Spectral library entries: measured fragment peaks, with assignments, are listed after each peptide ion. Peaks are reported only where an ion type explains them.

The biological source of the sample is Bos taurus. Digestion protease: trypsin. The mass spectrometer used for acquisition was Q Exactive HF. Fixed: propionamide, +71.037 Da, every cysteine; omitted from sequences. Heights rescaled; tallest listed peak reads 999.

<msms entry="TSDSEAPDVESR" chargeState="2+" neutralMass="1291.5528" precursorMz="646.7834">
<m_z>161.093 171.077 175.119 189.088 262.152 286.103 490.260 702.343 773.385</m_z>
<i>249 147 526 263 185 175 191 999 487</i>
<label>"a2" "b2-H2O" "y1" "b2" "y2" "b3-H2O" "y4" "y6" "y7"</label>
</msms>
Estimated confidence: 99%

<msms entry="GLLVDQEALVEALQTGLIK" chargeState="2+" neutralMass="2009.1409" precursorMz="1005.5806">
<m_z>143.118 147.112 171.113 185.164 213.160 244.094 258.108 284.197 329.145 430.301 498.293 531.347 659.404 755.390 772.483 808.425 843.528 972.569 1071.642 1184.713 1255.757 1366.773 1384.803 1512.855 1627.882</m_z>
<i>164 168 336 127 165 115 139 999 105 227 122 293 232 146 255 127 345 805 807 473 744 114 216 181 332</i>
<label>"a2" "y1" "b2" "internal-LV-CO" "internal-LV" "internal-DQ" "internal-QE" "b3" "internal-QEA" "y4" "b5" "y5" "y6" "b7" "y7" "b8-H2O" "y8" "y9" "y10" "y11" "y12" "y13-H2O" "y13" "y14" "y15"</label>
</msms>
Estimated confidence: 99%

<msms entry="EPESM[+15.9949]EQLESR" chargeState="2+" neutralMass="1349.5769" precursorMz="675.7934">
<m_z>102.055 175.118 209.092 262.150 391.194 504.274 632.335 761.378 908.417</m_z>
<i>545 467 356 999 494 775 473 899 319</i>
<label>"a1" "y1" "b2-H2O" "y2" "y3" "y4" "y5" "y6" "y7"</label>
</msms>
Estimated confidence: 99%

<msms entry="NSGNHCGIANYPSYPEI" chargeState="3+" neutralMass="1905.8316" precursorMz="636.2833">
<m_z>132.102 136.076 143.118 167.081 171.112 185.092 186.087 199.107 202.080 227.102 243.134 330.144 340.187 348.156 358.197 390.163 511.706 520.222 593.244 601.751 641.758 684.258 684.789 705.342 837.331 854.351 925.390 1039.436 1185.494 1202.504</m_z>
<i>291 999 92 203 147 111 98 331 69 859 254 302 152 93 931 67 103 239 101 168 83 103 82 108 78 183 189 295 101 375</i>
<label>"y1" "imm Y" "internal-GI-CO" "internal-PS-H2O" "internal-GI" "internal-PS" "internal-AN" "internal-PE-CO" "b2" "internal-PE" "y2-H2O" "internal-YPS-H2O" "y3-H2O" "internal-YPS" "y3" "internal-YPE" "b10-NH3 2+" "b10 2+" "b11-NH3 2+" "b11 2+" "b12-NH3 2+" "b6" "b13-H2O 2+" "y6" "b8-NH3" "b8" "b9" "b10" "b11-NH3" "b11"</label>
</msms>
Estimated confidence: 99%